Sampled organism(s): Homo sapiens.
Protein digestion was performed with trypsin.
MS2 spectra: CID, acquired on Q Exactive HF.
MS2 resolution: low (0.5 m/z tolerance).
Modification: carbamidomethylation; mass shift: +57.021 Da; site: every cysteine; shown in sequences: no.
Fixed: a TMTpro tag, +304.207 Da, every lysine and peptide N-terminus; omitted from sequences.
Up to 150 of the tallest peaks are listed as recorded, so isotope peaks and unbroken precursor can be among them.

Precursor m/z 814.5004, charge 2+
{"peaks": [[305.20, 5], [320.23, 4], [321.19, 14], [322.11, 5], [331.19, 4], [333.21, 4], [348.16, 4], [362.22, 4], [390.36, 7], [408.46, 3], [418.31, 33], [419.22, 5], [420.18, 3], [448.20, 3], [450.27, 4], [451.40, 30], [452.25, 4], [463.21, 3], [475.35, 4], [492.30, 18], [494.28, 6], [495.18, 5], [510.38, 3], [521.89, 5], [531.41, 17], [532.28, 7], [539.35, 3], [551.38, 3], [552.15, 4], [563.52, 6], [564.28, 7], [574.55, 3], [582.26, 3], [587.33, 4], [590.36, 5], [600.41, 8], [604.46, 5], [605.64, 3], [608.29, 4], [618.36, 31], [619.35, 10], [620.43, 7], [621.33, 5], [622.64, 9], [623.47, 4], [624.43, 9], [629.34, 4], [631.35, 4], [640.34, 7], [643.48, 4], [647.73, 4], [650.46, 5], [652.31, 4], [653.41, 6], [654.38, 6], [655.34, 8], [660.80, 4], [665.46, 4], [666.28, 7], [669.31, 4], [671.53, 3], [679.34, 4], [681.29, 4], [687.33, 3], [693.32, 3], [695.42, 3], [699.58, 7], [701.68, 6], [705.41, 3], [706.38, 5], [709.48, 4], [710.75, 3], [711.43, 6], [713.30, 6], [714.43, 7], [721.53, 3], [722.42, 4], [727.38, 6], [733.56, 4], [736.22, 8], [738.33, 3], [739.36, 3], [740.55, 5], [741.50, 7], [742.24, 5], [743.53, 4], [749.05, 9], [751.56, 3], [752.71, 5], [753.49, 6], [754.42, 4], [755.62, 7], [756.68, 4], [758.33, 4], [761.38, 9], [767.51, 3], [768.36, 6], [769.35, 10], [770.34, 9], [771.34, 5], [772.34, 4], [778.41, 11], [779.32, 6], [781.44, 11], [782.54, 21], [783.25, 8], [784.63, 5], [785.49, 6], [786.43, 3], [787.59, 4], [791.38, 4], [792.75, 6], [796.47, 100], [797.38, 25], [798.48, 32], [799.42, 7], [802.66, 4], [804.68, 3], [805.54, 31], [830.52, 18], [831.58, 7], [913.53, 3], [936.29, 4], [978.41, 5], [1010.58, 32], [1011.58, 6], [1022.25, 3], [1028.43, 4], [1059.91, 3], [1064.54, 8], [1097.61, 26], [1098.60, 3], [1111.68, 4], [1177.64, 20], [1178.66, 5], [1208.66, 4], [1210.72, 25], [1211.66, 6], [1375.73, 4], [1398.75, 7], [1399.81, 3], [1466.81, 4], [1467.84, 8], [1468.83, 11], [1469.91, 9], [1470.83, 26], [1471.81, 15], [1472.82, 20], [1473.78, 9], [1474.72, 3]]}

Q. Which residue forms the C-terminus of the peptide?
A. K, that is, lysine.

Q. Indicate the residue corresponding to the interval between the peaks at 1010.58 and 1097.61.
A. Difference 87.03, in line with serine (S) (residue mass 87.03).

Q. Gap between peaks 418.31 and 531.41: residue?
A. Gap of 113.10 observed, consistent with residue mass 113.08 for leucine or isoleucine (L/I).

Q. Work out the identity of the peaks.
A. 451.40 y1, 711.43 y3, 798.48 y4, 913.53 y5, 1010.58 y6, 1097.61 y7, 1210.72 y8, 418.31 b1, 531.41 b2, 618.36 b3, 830.52 b5, 1064.54 b7, 1177.64 b8, 781.44 y4-NH3, 600.41 b3-H2O, 390.36 a1, 805.54 precursor-H2O++, 419.22 b1 isotope, 452.25 y1 isotope, 532.28 b2 isotope, 619.35 b3 isotope, 799.42 y4 isotope, 831.58 b5 isotope, 1011.58 y6 isotope, 1098.60 y7 isotope, 1178.66 b8 isotope, 1211.66 y8 isotope

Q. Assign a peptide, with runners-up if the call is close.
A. ILSPDSFIK
Chance of being right: 99%

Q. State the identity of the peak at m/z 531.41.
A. The annotation at m/z 531.41 is b2, which stands for the first 2 residues (IL), charge 1+.

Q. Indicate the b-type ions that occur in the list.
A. b1, b2, b3, b5, b7 and b8.

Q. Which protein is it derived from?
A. Abnormal spindle-like microcephaly-associated protein (ASPM, Q8IZT6), residues 365 to 373.

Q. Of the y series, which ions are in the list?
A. y1, y3, y4, y5, y6, y7 and y8.